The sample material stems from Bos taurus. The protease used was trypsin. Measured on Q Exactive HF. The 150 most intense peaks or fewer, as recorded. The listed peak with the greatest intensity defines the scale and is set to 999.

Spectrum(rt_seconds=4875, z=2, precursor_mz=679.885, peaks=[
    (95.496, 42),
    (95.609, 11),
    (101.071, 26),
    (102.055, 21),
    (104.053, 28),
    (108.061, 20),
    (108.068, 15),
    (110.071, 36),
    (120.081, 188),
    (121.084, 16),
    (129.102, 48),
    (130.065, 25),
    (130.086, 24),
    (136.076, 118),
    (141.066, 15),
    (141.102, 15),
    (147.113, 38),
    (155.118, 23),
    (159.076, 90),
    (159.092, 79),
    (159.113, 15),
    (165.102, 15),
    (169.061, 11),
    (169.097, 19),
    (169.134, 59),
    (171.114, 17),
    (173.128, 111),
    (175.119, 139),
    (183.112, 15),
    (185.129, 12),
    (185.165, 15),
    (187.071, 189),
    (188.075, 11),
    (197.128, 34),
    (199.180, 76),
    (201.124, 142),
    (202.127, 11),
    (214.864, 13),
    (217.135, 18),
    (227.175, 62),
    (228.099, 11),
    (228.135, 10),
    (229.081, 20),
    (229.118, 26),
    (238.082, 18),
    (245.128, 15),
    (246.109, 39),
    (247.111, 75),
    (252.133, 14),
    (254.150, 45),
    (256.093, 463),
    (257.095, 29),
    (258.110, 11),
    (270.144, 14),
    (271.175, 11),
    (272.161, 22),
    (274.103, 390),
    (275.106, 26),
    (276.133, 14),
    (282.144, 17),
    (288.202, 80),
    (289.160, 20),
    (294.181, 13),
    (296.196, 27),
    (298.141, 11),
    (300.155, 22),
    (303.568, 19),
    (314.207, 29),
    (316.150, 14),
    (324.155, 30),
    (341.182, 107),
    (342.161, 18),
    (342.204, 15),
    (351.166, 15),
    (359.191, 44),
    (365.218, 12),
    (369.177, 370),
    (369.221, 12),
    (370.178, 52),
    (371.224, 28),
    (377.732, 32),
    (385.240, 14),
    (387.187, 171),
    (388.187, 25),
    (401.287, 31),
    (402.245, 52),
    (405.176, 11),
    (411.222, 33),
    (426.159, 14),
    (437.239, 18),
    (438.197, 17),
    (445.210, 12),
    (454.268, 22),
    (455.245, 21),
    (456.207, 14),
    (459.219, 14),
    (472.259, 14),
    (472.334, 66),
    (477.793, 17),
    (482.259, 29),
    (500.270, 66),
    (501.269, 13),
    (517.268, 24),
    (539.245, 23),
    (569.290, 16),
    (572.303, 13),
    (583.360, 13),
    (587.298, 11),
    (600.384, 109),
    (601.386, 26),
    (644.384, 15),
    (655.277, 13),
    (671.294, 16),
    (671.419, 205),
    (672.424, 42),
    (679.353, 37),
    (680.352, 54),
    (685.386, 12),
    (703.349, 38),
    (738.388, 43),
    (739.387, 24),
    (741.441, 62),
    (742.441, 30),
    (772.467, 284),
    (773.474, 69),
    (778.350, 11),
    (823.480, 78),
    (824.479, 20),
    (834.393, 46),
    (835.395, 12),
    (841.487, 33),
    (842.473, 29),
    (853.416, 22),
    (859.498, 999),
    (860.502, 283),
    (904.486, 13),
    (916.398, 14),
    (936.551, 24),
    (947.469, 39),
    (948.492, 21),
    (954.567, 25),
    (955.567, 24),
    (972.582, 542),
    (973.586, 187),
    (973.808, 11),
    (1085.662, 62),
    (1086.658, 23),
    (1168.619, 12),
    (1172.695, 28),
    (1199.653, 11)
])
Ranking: {"DASLLSTAQALLR": "99%"}
Elemental formula: C58H103N17O20; Monoisotopic mass: 1357.7565 Da; Bonds covered: 10 of 12; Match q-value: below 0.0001; Protein: NAD(+) diphosphatase (NUDT13, Q1RMI9); Residues: 149-161; Protein's organism: Bos taurus; Measured neutral mass: 1357.755 Da; Residues whose order the peaks leave open: D1-A2, Q9-A10
Peak identities:
m/z 101.071: imm(Q)
m/z 159.076: a2
m/z 169.061: b2-18
m/z 173.128: int(SL-28)
m/z 175.119: y1
m/z 183.112: int(SL-18)
m/z 185.129: int(AL)
m/z 187.071: b2
m/z 188.075: b2 isotope
m/z 199.180: int(LL-28)
m/z 201.124: int(SL)
m/z 202.127: int(SL) isotope
m/z 227.175: int(LL)
m/z 246.109: a3
m/z 254.150: int(ASL-18)
m/z 256.093: b3-18
m/z 257.095: b3-18 isotope
m/z 271.175: y2-17
m/z 272.161: int(ASL)
m/z 274.103: b3
m/z 275.106: b3 isotope
m/z 288.202: y2
m/z 296.196: int(SLL-18)
m/z 314.207: int(SLL)
m/z 359.191: a4
m/z 369.177: b4-18
m/z 370.178: b4-18 isotope
m/z 377.732: y7-18(2+)
m/z 387.187: b4
m/z 388.187: b4 isotope
m/z 401.287: y3
m/z 477.793: y9-18(2+)
m/z 482.259: b5-18
m/z 500.270: b5
m/z 501.269: b5 isotope
m/z 569.290: b6-18
m/z 583.360: y5-17
m/z 587.298: b6
m/z 600.384: y5
m/z 601.386: y5 isotope
m/z 671.419: y6
m/z 672.424: y6 isotope
m/z 772.467: y7
m/z 773.474: y7 isotope
m/z 841.487: y8-18
m/z 842.473: y8-17
m/z 859.498: y8
m/z 860.502: y8 isotope
m/z 954.567: y9-18
m/z 955.567: y9-18 isotope
m/z 972.582: y9
m/z 973.586: y9 isotope
m/z 1085.662: y10
m/z 1086.658: y10 isotope
m/z 1172.695: y11